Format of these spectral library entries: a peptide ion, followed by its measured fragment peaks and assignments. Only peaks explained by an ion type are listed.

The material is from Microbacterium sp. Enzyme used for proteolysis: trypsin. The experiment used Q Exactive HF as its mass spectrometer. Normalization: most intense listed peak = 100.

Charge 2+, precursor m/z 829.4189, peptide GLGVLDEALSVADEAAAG
143.118(14.4) [a2]|147.077(62.9) [y2]|171.113(36.2) [b2]|
218.113(13.6) [y3]|228.132(28.0) [b3]|299.208(64.0) [a4]|
316.115(100.0) [DEA internal]|327.203(47.5) [b4]|373.171(21.0) [SVAD internal]|
387.150(13.1) [ADEA internal]|412.290(18.5) [a5]|440.286(37.8) [b5]|
755.394(40.8) [b8]|868.477(57.0) [b9]|955.519(21.3) [b10]|
1036.568(34.1) [b11-H2O]
Certainty: near certain, 99%

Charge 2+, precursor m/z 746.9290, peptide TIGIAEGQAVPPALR
175.119(32.5) [y1]|187.144(33.5) [a2]|215.139(14.0) [b2]|
272.162(26.5) [b3]|438.274(7.9) [b5-H2O]|553.345(100.0) [y5]|
652.419(8.2) [y6]|723.452(11.6) [y7]|908.533(25.0) [y9]|
1108.601(34.5) [y11]
Certainty: near certain, 99%

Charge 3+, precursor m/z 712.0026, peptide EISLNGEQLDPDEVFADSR
158.092(5.2) [y1-NH3]|173.129(6.8) [IS-CO internal]|175.119(15.6) [y1]|
185.092(12.6) [DP-CO internal]|201.123(16.0) [IS internal]|213.087(42.6) [DP internal]|
215.139(19.0) [a2]|225.121(8.7) [b2-H2O]|229.118(13.4) [LD internal]|
245.077(3.8) [DE internal]|262.151(100.0) [y2]|301.114(4.2) [NGE internal]|
312.156(19.7) [b3-H2O]|328.114(4.0) [DPD internal]|330.166(4.4) [b3]|
339.166(3.9) [y6-NH3++]|342.128(36.4) [PDE internal]|425.241(4.4) [b4-H2O]|
441.199(4.0) [LDPD internal]|448.216(20.4) [y4]|595.283(48.6) [y5]|
694.355(27.7) [y6]|725.352(5.9) [b7-H2O]|805.390(6.5) [y7-H2O]|
823.394(17.8) [y7]|938.420(17.7) [y8]|1017.469(4.3) [y9-H2O]|
1035.471(51.9) [y9]|1150.500(7.6) [y10]
Certainty: near certain, 99%

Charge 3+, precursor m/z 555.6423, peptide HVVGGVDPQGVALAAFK
120.081(94.2) [immonium F]|129.103(48.9) [y1-H2O]|130.087(16.8) [y1-NH3]|
147.113(28.1) [y1]|157.097(6.9) [VG internal]|157.133(4.9) [AL-CO internal]|
183.113(4.4) [y3++]|185.092(7.1) [DP-CO internal]|185.129(12.6) [AL internal]|
198.124(5.3) [PQ-CO internal]|209.140(95.7) [a2]|213.087(11.6) [DP internal]|
226.119(68.6) [PQ internal]|228.133(5.6) [GVA internal]|237.135(100.0) [b2]|
256.165(11.5) [VVG internal]|283.141(11.7) [PQG internal]|294.181(29.7) [y2]|
318.191(28.3) [b3-H2O]|329.145(6.2) [GGVD internal]|336.203(16.3) [b3]|
365.220(22.6) [y3]|382.211(5.4) [PQGV internal]|436.256(18.8) [y4]|
450.244(30.3) [b5]|521.320(13.0) [a6]|549.319(35.4) [b6]|
620.378(30.3) [y6]|646.332(5.7) [b7-H2O]|664.342(96.9) [b7]|
719.446(6.1) [y7]|776.466(50.8) [y8]|887.505(14.4) [y9-NH3]|
904.533(5.2) [y9]
Certainty: near certain, 99%